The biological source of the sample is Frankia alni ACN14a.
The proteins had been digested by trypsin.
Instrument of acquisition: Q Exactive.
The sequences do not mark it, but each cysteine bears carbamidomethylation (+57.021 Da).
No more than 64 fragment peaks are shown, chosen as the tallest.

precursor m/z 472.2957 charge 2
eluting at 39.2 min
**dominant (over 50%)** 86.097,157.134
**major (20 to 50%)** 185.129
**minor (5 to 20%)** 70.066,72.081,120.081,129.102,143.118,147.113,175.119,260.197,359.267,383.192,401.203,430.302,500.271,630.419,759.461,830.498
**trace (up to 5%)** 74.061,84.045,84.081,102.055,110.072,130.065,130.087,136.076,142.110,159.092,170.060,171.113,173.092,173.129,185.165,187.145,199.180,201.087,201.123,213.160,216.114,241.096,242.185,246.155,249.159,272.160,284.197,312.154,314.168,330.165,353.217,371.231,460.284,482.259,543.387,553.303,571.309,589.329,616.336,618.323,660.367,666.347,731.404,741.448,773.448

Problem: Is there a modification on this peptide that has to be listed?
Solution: No, there is none to report.

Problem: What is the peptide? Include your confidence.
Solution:
1) LAESLAVIK (prob. 0.99)

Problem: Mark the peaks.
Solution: 147.113 y1; 260.197 y2; 359.267 y3; 430.302 y4; 543.387 y5; 630.419 y6; 759.461 y7; 830.498 y8; 185.129 b2; 314.168 b3; 401.203 b4; 129.102 y1-H2O; 130.087 y1-NH3; 242.185 y2-H2O; 741.448 y7-H2O; 371.231 y7-H2O^2; 383.192 b4-H2O; 157.134 a2; 143.118 int. AV-CO; 171.113 int. AV; 173.092 int. AE-CO; 173.129 int. SL-CO; 185.165 int. VI-CO; 201.087 int. AE; 201.123 int. SL; 213.160 int. VI; 272.160 int. SLA; 284.197 int. LAV; 312.154 int. ESL-H2O; 330.165 int. ESL; 72.081 imm V; 84.045 imm E-H2O; 84.081 imm K-NH3; 86.097 imm L/I; 102.055 imm E

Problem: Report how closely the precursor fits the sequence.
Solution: The calculated value is m/z 472.2948, and the resulting error is +2.0 ppm.

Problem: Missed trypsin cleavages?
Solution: No site was missed.